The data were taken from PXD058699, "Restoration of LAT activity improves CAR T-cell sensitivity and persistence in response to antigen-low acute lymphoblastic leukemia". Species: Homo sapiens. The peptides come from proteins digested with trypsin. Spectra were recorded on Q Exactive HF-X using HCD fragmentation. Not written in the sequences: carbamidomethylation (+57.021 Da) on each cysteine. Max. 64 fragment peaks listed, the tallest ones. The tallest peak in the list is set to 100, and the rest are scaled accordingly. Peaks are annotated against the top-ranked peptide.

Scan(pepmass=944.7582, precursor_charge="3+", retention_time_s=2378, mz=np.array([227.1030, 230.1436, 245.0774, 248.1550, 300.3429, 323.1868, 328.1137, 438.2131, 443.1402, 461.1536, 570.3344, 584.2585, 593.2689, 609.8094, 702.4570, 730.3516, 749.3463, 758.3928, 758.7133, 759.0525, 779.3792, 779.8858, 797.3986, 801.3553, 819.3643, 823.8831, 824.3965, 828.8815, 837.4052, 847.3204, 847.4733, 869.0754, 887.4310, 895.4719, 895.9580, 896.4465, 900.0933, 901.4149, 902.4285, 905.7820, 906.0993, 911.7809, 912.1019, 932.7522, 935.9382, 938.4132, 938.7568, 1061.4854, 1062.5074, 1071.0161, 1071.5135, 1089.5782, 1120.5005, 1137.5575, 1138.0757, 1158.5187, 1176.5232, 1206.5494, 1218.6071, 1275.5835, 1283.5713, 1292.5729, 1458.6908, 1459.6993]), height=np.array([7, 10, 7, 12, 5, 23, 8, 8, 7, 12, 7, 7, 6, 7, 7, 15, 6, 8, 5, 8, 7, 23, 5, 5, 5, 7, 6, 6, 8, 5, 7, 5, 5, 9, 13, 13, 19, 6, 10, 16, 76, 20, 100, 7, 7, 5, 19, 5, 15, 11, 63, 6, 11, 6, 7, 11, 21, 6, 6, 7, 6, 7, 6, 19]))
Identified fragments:
y3: 323.1868
y4: 438.2131
y5: 570.3344
y6: 702.4570
y9: 1089.5782
y10: 1218.6071
y10++: 609.8094
y14++: 828.8815
y19++: 1120.5005
b4: 461.1536
b5: 593.2689
b7: 819.3643
b9: 1061.4854
b10: 1176.5232
b11: 1275.5835
y2-H2O: 248.1550
y13-H3PO4: 1459.6993
y13-H3PO4++: 730.3516
y14-H3PO4++: 779.8858
y15-H3PO4++: 837.4052
y19-H3PO4++: 1071.5135
y20-H3PO4++: 1137.5575
b3-H2O: 328.1137
b4-H2O: 443.1402
b7-H2O: 801.3553
b10-H2O: 1158.5187
b21-H3PO4++: 1206.5494
b23-H3PO4++: 1292.5729
prec-H3PO4+++: 912.1019
prec-H2O+++: 938.7568
int(PE): 227.1030
int(ED): 245.0774
int(PEIED): 584.2585
Ranked matches: {"ESEDK[+4.0251]PEIEDVGS[+79.9663]DEEEEK[+4.0251]K[+4.0251]DGDK[+4.0251]": "99%"}
PTMs: a SILAC label on K5, phosphorylation on S13, a SILAC label on K19, a SILAC label on K20 and a SILAC label on K24; Chemical formula: C110H159[2H]16N28O56P; Theoretical neutral mass: 2831.2449 Da; Error: +2.8 ppm; Explained intensity: 58%; Backbone bonds with an ion: 12 of 23; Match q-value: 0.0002; Organism: Homo sapiens; Observed mass: 2831.253 Da; Order not fixed by the main ion series: E1-D4, P6-E7, I8-E9, G12-D14, G22-K24